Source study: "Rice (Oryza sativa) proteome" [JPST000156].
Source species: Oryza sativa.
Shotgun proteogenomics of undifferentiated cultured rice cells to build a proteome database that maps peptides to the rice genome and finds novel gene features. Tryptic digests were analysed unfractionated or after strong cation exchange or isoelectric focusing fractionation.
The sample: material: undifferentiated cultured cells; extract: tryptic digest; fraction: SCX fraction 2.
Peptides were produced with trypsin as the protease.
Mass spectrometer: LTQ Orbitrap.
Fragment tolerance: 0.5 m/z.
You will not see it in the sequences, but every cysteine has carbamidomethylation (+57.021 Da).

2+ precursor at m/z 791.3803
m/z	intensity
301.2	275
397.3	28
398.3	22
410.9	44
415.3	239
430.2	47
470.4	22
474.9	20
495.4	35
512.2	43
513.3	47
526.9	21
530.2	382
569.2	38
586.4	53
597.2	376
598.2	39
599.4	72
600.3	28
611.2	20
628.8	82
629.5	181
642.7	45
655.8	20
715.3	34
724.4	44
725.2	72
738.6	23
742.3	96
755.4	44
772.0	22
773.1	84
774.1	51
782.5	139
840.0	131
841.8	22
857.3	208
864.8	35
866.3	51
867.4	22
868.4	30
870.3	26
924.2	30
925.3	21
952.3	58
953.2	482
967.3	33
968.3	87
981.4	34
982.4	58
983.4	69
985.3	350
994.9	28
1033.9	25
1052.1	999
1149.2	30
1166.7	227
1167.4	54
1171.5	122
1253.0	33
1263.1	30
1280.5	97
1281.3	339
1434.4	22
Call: (-17.03)-QGELWQDLVDNPGK
Estimated probability: 0.99
Could also be: none close
Formula: C70H104N18O24 | Precursor error: -0.7 ppm | Share of listed intensity explained: 58% | Backbone bonds with an ion: 9 of 13 | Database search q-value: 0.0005 | Measured neutral mass: 1580.746 Da | Residues the ladder does not order: Q1-E3, P12-K14
Fragment matches: y3 (301.2) | b4 (410.9) | y4 (415.3) | y5-H2O (512.2) | y5-NH3 (513.3) | y5 (530.2) | a5 (569.2) | y10²⁺ (586.4) | b5 (597.2) | b5 13C (598.2) | y6-H2O (611.2) | y6 (629.5) | y11²⁺ (642.7) | y7-H2O (724.4) | y7 (742.3) | precursor-H2O²⁺ (782.5) | b7 (840.0) | y8 (857.3) | b8 (953.2) | y9-H2O (967.3) | y9-NH3 (968.3) | y9 (985.3) | y10 (1171.5) | b11 (1281.3)